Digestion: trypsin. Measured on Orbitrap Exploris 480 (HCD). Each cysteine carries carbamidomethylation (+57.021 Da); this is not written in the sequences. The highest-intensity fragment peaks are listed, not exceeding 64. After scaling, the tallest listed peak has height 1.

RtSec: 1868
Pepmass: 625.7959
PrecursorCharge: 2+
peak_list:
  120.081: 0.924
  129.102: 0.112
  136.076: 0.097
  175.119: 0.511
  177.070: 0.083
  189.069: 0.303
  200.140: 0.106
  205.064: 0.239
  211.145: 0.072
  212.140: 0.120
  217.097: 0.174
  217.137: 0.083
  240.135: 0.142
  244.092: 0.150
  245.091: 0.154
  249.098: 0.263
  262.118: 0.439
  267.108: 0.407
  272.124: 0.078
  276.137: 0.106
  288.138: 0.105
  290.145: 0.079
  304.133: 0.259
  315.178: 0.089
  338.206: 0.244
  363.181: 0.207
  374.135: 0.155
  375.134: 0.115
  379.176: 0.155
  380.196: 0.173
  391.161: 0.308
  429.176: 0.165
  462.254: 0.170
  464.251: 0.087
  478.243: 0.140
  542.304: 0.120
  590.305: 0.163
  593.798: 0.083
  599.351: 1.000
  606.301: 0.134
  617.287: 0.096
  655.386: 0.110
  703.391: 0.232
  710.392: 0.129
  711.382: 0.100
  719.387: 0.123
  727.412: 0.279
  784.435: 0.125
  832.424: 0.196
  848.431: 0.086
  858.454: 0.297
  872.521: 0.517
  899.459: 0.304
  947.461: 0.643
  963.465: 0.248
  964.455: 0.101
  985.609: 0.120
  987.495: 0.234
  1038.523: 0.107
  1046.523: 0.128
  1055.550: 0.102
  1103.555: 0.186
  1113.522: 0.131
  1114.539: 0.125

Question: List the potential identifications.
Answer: M[Oxidation]GVDELQVGMR
ID confidence: firm

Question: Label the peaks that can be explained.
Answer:
  175.119 y1
  177.070 a2
  205.064 b2
  240.135 b3-CH4SO
  272.124 int. GVD
  276.137 a3
  288.138 int. VGM
  304.133 b3
  363.181 y3
  462.254 y4
  590.305 y5
  593.798 precursor-CH4SO^2
  617.287 precursor-NH3^2
  703.391 y6
  947.461 y8
  1046.523 y9
  1103.555 y10

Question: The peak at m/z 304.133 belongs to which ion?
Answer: It is b3 at m/z 304.133: the first 3 residues (MGV), charge 1+.